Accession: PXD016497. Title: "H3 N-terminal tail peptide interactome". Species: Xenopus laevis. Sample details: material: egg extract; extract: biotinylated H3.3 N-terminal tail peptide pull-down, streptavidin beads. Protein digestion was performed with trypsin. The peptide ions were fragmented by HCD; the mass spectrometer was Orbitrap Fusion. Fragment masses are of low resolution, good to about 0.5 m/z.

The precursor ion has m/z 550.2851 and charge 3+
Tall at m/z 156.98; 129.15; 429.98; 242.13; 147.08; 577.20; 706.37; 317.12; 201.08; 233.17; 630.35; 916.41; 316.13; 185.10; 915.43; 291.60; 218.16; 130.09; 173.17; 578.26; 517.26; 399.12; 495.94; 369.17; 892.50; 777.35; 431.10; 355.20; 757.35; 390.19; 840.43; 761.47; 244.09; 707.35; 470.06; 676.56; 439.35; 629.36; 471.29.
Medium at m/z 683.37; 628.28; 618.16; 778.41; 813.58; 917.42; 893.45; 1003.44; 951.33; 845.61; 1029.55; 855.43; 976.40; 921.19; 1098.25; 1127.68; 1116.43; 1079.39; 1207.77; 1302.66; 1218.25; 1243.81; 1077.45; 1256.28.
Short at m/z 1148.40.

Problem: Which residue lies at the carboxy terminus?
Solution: Lysine, K.

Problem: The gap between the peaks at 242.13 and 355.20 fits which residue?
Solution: The spacing comes out at 113.07. That corresponds to leucine or isoleucine (L/I), residue mass 113.08.

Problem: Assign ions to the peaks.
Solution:
m/z 147.08: y1 +K
m/z 218.16: y2 +A
m/z 317.12: y3 +V
m/z 577.20: y5 +FI
m/z 706.37: y6 +E
m/z 777.35: y7 +A
m/z 892.50: y8 +D
m/z 242.13: b2 +LQ
m/z 355.20: b3 +L
m/z 628.28: b6 +DSA
m/z 757.35: b7 +E
m/z 129.15: y1-H2O
m/z 1003.44: y9-H2O
m/z 707.35: y6 M+1
m/z 778.41: y7 M+1
m/z 893.45: y8 M+1

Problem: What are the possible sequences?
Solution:
#1 LQLDSAEDAEFIVAK (0.99)

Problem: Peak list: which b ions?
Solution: b2, b3, b6 and b7.